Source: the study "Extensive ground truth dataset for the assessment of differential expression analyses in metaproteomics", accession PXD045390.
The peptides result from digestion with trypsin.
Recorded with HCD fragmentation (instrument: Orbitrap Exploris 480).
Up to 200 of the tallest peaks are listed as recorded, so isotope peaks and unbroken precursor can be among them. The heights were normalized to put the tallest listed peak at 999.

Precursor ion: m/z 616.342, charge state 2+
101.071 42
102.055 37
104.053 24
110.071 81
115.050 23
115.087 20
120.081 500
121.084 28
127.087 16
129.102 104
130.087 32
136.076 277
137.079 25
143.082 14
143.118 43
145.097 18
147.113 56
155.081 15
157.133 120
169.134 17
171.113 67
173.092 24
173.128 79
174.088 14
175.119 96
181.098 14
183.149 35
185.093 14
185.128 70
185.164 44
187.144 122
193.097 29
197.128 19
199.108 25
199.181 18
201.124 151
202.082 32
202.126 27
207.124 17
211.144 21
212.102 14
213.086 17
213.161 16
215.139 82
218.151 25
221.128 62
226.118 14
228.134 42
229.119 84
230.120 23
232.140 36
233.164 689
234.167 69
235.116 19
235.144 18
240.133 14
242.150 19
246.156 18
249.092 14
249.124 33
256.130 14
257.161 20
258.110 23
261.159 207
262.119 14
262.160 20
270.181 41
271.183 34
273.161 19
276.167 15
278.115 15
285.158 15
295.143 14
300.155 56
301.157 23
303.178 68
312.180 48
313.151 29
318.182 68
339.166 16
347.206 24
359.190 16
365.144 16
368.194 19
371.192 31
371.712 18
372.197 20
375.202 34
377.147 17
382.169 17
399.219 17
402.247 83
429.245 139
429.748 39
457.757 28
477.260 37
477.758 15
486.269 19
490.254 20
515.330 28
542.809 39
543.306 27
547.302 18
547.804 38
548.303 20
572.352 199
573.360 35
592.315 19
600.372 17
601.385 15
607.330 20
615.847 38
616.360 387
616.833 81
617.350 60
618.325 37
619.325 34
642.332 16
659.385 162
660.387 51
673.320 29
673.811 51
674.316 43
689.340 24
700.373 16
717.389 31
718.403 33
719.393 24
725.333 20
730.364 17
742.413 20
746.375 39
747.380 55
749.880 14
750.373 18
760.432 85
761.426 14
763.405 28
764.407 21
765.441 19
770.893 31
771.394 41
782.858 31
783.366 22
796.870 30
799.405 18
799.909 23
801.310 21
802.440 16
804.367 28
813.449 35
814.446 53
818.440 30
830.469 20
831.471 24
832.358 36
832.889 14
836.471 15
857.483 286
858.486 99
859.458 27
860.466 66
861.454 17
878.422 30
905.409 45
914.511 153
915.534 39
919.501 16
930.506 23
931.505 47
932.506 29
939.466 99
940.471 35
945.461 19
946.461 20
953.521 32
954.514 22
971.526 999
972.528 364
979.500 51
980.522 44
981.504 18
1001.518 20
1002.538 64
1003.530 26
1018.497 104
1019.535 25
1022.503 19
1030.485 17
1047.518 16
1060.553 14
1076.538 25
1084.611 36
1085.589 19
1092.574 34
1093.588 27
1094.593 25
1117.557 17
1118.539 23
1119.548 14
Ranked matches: {"FLGGPTSGIVAGR": "99%"}
Formula: C55H90N16O16 | Calculated monoisotopic mass: 1230.6721 Da | Order not shown by the fragments: none
Annotation: y1 (175.119); y2 (232.140); y3 (303.178); y4 (402.247); y5 (515.330); y6 (572.352); y7 (659.385); y8 (760.432); y9 (857.483); y9++ (429.245); y10 (914.511); y10++ (457.757); y11 (971.526); y11++ (486.269); y12 (1084.611); y12++ (542.809); b2 (261.159); b3 (318.182); b4 (375.202); y8-H2O++ (371.712); y11-H2O (953.521); y11-H2O++ (477.260); a2 (233.164); a4 (347.206); GG internal (115.050); GP-CO internal (127.087); LG-CO internal (143.118); GP internal (155.081); LG internal (171.113); PT-H2O internal (181.098); IV-CO internal (185.164); PT internal (199.108); GGP internal (212.102); IV internal (213.161); LGG internal (228.134); GPT internal (256.130); GIV internal (270.181); GGPT internal (313.151); TSGI internal (359.190); imm(F) (120.081); imm(F) isotope (121.084); a2 isotope (234.167); y9++ isotope (429.748); y11-H2O++ isotope (477.758); y12++ isotope (543.306); y7 isotope (660.387); y9 isotope (858.486); y11 isotope (972.528)
Probably co-isolated: DIAALQQEVSR/2 at m/z 615.32, with b2 (229.119); b3 (300.155); b4 (371.192); y5 (618.325); y6 (746.375); y7 (859.458); y8 (930.506)